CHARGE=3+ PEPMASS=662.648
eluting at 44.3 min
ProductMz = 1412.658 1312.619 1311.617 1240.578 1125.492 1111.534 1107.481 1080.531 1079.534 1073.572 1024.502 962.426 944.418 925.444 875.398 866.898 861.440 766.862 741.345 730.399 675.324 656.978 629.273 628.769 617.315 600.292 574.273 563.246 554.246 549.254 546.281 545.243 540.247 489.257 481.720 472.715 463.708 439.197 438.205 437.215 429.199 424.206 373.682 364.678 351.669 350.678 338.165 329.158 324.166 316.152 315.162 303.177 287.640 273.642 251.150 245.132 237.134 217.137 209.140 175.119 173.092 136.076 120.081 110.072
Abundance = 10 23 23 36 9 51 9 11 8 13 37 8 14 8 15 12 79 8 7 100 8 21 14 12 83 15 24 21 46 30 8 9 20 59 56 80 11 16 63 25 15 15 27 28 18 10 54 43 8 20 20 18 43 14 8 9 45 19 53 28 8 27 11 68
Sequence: HVAEHTAESYMLQWQR, probability 0.99
PTMs: none; Formula: C87H128N26O26S; Share of listed intensity explained: 83%; Bond coverage: 13 of 15; Protein: Protein FAN (NSMAF, Q92636); Neutral mass: 1984.922 Da; Order not fixed by the main ion series: H1-V2, A3-E4
Peak annotations:
- 110.072: immonium H
- 136.076: immonium Y
- 173.092: TA internal
- 175.119: y1
- 209.140: a2
- 237.134: b2
- 245.132: y3^2+
- 287.640: b5^2+
- 303.177: y2
- 329.158: b6-H2O^2+
- 338.165: b6^2+
- 364.678: b7-H2O^2+
- 373.682: b7^2+
- 429.199: b8-H2O^2+
- 437.215: b4
- 438.205: b8^2+
- 472.715: b9-H2O^2+
- 481.720: b9^2+
- 489.257: y3
- 546.281: a5
- 554.246: b10-H2O^2+
- 563.246: b10^2+
- 574.273: b5
- 600.292: y4-NH3
- 617.315: y4
- 628.769: b11^2+
- 629.273: b11^2+ isotope
- 656.978: precursor-NH3^3+
- 675.324: b6
- 730.399: y5
- 861.440: y6
- 866.898: y14-NH3^2+
- 875.398: b8
- 944.418: b9-H2O
- 962.426: b9
- 1024.502: y7
- 1107.481: b10-H2O
- 1111.534: y8
- 1125.492: b10
- 1240.578: y9
- 1311.617: y10
- 1312.619: y10 isotope
- 1412.658: y11

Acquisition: organism=Homo sapiens. Fragmentation: HCD.